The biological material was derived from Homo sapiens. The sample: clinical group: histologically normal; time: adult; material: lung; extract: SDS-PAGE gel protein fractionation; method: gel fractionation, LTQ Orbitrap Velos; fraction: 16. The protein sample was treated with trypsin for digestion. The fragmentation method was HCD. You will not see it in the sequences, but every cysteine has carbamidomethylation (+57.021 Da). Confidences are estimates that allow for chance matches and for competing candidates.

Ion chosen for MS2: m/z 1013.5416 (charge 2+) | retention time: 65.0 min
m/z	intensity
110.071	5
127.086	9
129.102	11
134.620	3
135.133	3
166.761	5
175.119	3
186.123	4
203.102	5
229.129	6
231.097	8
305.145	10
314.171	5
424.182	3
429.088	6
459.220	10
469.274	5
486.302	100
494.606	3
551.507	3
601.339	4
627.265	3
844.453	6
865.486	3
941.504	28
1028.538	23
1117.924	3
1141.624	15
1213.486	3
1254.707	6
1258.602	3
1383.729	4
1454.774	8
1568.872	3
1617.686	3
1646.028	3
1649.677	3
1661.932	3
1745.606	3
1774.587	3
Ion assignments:
y1 +R 175.119
y4 +PLT 486.302
y8 844.453
y9 +P 941.504
y10 +S 1028.538
y11 +L 1141.624
y12 +L 1254.707
y14 +AE 1454.774
b4 459.220
y4-NH3 469.274
internal GK 186.123
internal IAE 314.171
Candidates:
- [Carbamyl]-TEGKIAELLSPGSVDPLTR, 98%
Mods: carbamylation on the N-terminus
Calculated monoisotopic mass: 2025.0742 Da
Error: -2.8 ppm
Explained intensity: 63%
Taxon: Homo sapiens
Precursor neutral mass: 2025.069 Da
Order taken from the database: T1-K4, A6-E7, G12-D15, P16-T18